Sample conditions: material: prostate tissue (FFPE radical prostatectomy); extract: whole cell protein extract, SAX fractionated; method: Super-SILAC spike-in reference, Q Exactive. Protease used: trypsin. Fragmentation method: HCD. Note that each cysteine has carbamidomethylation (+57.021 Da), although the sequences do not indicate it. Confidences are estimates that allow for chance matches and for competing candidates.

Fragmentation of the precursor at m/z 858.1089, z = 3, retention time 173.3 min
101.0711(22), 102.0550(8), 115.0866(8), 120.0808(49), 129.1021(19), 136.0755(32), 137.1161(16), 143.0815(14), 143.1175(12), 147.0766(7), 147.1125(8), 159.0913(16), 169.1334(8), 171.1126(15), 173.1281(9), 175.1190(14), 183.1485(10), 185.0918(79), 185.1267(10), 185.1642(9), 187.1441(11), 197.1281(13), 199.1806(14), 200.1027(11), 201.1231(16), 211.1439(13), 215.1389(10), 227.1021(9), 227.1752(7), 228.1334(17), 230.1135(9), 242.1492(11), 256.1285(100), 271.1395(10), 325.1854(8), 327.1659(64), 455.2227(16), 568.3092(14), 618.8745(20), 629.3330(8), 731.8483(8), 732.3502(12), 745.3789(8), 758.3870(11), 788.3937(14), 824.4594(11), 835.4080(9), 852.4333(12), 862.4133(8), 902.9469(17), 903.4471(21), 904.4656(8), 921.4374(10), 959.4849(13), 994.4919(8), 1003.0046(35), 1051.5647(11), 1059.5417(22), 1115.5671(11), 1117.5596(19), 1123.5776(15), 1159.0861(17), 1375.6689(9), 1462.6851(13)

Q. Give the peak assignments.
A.
ion	m/z
Q immonium	101.0711
E immonium	102.0550
int AA-CO	115.0866
Y immonium	136.0755
int AA	143.0815
int PV-CO	169.1334
int LS-CO	173.1281
y1	175.1190
b2	185.0918
int LT-CO	187.1441
int PV	197.1281
int AQ	200.1027
int LS	201.1231
int LT	215.1389
a3	228.1334
int TQ	230.1135
int QL	242.1492
b3	256.1285
int AAQ	271.1395
b4	327.1659
b5	455.2227
b6	568.3092
y4	629.3330
y12 2+	731.8483
y12 2+ isotope	732.3502
y5	758.3870
y13 2+	788.3937
y14 2+	852.4333
y15 2+	902.9469
y6-H2O	903.4471
y6	921.4374
y16 2+	959.4849
y17-NH3 2+	994.4919
y17 2+	1003.0046
y18 2+	1059.5417
y8	1117.5596
y19 2+	1123.5776
y20 2+	1159.0861
y11	1375.6689
y12	1462.6851

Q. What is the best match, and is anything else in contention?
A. (ac)-AAAAQLSLTQLSSGNPVYEKYYR
Est. probability: 99%

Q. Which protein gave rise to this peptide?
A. Epidermal growth factor receptor substrate 15 (EPS15, P42566), residues 2 to 24.

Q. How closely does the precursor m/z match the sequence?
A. Compared with the calculated m/z (858.1062), the error amounts to +3.1 ppm.

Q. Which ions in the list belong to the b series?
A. b2, b3, b4, b5 and b6.